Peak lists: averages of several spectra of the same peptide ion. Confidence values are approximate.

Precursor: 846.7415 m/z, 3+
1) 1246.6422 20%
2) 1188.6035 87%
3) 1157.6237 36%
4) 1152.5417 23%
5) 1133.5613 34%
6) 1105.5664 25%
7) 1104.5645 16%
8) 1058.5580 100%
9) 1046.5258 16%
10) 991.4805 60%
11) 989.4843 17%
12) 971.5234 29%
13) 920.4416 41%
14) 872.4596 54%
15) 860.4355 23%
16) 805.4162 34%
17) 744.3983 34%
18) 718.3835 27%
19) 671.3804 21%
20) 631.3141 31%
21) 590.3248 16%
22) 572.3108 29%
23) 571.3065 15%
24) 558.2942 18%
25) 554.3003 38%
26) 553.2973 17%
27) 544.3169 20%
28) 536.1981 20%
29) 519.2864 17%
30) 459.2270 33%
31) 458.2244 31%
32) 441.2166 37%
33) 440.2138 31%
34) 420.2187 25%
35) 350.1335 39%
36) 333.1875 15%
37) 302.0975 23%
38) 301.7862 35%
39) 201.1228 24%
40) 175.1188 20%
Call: NGGTATTVSM(+15.99)GN(+0.98)GGVLLADSGAAVSGTR
Estimated probability: 0.55
Close rivals: N(+0.98)GGTATTVSM(+15.99)GNGGVLLADSGAAVSGTR (0.35)
Fragment matches (best match): 175.1188 -> y1 | 333.1875 -> y3 | 420.2187 -> y4 | 519.2864 -> y5 | 572.3108 -> y6-18 | 590.3248 -> y6 | 718.3835 -> y8 | 805.4162 -> y9 | 920.4416 -> y10 | 991.4805 -> y11 | 1104.5645 -> y12

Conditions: The sample under study is from Escherichia coli. Precursor fragmentation: HCD.